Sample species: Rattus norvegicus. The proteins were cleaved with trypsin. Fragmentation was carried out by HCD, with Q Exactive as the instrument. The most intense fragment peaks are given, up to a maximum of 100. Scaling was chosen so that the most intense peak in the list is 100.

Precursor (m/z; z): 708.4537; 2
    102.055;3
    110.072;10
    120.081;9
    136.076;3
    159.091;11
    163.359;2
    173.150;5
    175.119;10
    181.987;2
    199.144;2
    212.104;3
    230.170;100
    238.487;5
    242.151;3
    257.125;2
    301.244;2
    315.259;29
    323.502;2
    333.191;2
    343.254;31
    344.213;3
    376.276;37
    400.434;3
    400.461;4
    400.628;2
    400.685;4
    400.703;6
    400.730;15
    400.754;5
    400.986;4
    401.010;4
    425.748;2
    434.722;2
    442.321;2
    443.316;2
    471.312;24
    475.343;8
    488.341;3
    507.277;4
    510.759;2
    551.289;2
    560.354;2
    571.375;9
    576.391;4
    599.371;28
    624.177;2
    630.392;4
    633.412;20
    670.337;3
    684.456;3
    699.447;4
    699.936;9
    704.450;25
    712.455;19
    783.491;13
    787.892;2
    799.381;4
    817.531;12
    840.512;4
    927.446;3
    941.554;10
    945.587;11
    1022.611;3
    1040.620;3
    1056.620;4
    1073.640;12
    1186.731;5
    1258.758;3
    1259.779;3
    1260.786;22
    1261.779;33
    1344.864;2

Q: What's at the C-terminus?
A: Lysine [K].

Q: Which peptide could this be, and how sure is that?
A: {"[+229.1629]-IQQLAGTVK[+229.1629]": 0.99}

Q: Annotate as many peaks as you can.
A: 230.17 is cleaved tag, 242.15 is int. QL, 257.13 is int. QQ, 315.26 is a1, 343.25 is b1, 344.21 is y5-NH3++, 376.28 is y1, 400.75 is y6-NH3++, 443.32 is a2, 471.31 is b2, 475.34 is y2, 571.38 is a3, 576.39 is y3, 599.37 is b3, 633.41 is y4, 684.46 is a4, 699.45 is parent-H2O++, 699.94 is parent-NH3++, 704.45 is y5, 712.46 is b4, 783.49 is b5, 817.53 is y6, 840.51 is b6, 941.55 is b7, 945.59 is y7, 1022.61 is b8-H2O, 1040.62 is b8, 1056.62 is y8-NH3, 1073.64 is y8

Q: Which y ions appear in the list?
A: y1, y2, y3, y4, y5, y6, y7 and y8.

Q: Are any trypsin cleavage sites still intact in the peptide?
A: None present.

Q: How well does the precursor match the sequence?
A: m/z calculated: 708.4529. Resulting error: +1.1 ppm.